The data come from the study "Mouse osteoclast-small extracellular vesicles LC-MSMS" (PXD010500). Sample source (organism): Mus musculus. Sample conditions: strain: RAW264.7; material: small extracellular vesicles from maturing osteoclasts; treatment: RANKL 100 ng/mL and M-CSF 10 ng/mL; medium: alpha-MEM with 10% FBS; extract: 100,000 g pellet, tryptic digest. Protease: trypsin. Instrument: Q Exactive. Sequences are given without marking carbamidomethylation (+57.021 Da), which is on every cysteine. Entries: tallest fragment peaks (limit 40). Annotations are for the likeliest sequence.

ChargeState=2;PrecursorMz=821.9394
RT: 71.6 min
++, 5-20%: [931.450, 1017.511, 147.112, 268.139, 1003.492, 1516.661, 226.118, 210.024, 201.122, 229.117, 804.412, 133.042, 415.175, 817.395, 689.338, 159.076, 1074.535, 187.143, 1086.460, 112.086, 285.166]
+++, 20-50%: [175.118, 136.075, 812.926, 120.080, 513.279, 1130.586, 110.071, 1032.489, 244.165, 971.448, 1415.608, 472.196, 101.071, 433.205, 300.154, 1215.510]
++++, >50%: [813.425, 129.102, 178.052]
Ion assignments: y1 at 175.118, y6 at 689.338, y7 at 817.395, y9 at 1017.511, y10 at 1130.586, b2 at 285.166, b4 at 513.279, y3-NH3 at 415.175, y4-NH3 at 472.196, b2-NH3 at 268.139, a1 at 101.071, parent-H2O++ at 812.926, parent-NH3++ at 813.425, immonium R-NH3 at 112.086, immonium C(cam) at 133.042
Peptide call: QRLDISIQSLGPCR
Confidence in the match: very likely
Molecular formula: C68H119N23O22S; Mass error: +1.3 ppm; Backbone bonds with an ion: 6 of 13; Protein's organism: Mus musculus; Observed mass: 1641.864 Da